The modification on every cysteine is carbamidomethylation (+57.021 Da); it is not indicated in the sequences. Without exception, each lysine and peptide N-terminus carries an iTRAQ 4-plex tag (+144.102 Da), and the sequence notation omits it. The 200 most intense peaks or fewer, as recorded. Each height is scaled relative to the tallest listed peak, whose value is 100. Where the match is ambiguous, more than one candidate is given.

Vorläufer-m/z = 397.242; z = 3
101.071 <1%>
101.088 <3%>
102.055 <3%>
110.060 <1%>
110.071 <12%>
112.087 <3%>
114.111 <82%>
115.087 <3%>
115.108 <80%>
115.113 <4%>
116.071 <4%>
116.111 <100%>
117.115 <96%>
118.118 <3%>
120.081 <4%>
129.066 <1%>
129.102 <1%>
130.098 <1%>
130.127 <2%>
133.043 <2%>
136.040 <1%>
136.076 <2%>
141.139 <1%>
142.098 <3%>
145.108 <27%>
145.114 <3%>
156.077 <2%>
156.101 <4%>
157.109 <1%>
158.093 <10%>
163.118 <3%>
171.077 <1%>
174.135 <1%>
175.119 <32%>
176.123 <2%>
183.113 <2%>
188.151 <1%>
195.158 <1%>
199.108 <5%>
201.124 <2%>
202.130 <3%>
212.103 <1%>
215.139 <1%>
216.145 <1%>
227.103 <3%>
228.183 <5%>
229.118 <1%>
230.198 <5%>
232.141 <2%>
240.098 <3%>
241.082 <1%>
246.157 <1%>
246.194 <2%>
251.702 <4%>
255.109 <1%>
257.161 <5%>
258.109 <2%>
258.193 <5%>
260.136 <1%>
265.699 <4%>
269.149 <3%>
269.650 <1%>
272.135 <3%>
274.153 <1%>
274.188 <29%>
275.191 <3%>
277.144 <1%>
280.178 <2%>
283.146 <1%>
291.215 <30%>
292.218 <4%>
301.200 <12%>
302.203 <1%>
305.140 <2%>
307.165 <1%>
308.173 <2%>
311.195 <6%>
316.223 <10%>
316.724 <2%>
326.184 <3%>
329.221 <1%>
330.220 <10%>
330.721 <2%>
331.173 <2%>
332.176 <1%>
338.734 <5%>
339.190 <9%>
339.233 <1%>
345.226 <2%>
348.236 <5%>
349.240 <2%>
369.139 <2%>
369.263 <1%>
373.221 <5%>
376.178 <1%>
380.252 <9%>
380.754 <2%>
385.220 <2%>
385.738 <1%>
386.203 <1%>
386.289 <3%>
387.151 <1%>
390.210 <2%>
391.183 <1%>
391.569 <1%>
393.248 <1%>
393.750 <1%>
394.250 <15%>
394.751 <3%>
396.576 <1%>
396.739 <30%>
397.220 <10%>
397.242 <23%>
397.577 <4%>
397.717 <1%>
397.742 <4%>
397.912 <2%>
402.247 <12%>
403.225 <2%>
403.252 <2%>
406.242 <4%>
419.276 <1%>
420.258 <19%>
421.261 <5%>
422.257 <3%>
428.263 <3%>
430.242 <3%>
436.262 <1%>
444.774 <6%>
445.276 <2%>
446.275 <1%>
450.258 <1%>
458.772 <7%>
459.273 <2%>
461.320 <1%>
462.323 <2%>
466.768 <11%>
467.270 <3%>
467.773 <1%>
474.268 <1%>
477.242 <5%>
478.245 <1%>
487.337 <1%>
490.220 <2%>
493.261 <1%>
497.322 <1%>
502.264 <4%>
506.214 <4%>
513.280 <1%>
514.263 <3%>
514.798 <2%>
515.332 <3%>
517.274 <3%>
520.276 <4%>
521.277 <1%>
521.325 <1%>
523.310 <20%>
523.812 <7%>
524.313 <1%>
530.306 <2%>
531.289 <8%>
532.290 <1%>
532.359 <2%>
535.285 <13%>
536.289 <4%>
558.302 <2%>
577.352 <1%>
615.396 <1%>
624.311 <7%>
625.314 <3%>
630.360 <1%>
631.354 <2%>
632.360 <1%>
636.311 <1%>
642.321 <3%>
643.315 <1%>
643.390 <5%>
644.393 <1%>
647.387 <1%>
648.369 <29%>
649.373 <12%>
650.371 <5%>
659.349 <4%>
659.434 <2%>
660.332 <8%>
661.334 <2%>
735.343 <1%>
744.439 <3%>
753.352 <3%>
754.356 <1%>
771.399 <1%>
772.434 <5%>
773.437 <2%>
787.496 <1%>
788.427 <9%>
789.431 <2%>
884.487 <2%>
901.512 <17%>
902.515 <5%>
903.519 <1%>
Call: LKEQEVR
Conf.: confident
Molecular formula: C46[13C]6H92N14[15N]2O15
Explained intensity: 52%
Backbone bonds with an ion: 6 of 6
Protein: NADH dehydrogenase [ubiquinone] 1 beta subcomplex subunit 5, mitochondrial (Ndufb5, Q9CQH3)
Position in protein: 151-157
Measured neutral mass: 1188.704 Da
Order taken from the database: none
Assignments:
175.12: y1+
274.19: y2+
531.29: y4+
660.33: y5+
466.77: y6++
258.19: b1+
265.70: b2++
659.43: b3+
330.22: b3++
787.50: b4+
394.25: b4++
458.77: b5++
157.11: y1-H2O+
158.09: y1-NH3+
257.16: y2-NH3+
385.22: y3-H2O+
386.20: y3-NH3+
513.28: y4-H2O+
514.26: y4-NH3+
642.32: y5-H2O+
385.74: b4-NH3++
450.26: b5-NH3++
230.20: a1+
391.57: prec-NH3+++
397.24: prec+++
369.14: int(EQE-H2O)
387.15: int(EQE)
530.31: int(KEQ)
659.35: int(KEQE)
101.07: imm Q
102.06: imm E
112.09: imm R-NH3
145.11: whole tag
114.11: tag reporter
115.11: tag reporter
115.11: tag reporter
116.11: tag reporter
117.12: tag reporter
118.12: tag reporter iso1
176.12: y1+ iso1
275.19: y2+ iso1
330.72: b3++ iso1
394.75: b4++ iso1
397.58: prec+++ iso1
397.91: prec+++ iso2
459.27: b5++ iso1
467.27: y6++ iso1
467.77: y6++ iso2
532.29: y4+ iso1
661.33: y5+ iso1

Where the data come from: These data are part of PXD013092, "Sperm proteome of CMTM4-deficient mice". The sample was obtained from Mus musculus. Sample details: material: sperm; itraq mix: Cmtm4 knockout and wild type. The proteins had been digested by trypsin. The data come from Q Exactive.